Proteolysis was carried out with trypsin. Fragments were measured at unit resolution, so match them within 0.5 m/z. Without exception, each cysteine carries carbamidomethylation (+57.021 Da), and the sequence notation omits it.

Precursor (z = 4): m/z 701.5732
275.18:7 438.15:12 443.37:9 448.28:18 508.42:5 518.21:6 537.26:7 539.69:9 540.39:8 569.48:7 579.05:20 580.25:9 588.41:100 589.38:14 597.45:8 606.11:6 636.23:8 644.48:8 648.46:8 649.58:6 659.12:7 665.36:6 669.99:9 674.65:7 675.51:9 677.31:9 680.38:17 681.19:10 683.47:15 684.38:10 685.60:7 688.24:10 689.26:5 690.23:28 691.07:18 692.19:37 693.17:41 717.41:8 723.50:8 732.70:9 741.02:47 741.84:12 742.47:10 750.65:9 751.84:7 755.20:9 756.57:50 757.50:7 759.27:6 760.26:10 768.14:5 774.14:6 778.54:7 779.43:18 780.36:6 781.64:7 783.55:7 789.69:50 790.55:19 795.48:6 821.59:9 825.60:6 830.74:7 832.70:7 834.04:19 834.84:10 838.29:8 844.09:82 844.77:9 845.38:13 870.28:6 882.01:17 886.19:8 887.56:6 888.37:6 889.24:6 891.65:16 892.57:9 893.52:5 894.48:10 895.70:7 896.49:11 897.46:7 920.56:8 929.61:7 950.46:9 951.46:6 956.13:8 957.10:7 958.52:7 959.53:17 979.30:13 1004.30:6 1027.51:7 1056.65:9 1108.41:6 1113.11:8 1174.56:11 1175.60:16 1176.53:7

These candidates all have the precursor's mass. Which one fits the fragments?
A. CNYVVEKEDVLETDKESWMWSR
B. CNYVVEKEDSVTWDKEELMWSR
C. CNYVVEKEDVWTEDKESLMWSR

It is B, CNYVVEKEDSVTWDKEELMWSR. Totals of matched b and y ions: 21 for A, 28 for B and 24 for C.

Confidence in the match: high, 99%
Assigned peaks: 275.18: b2, 438.15: b3, 448.28: y3, 537.26: b4, 539.69: y8^2, 579.05: y4, 636.23: b5, 680.38: y16^3, 690.23: y10^2, 692.19: y5, 741.02: y11^2, 742.47: b18^3, 756.57: y18^3, 789.69: y19^3, 834.04: y13^2, 844.09: y20^3, 891.65: y14^2, 950.46: y7, 951.46: y7 M+1, 1056.65: b17^2, 1113.11: b18^2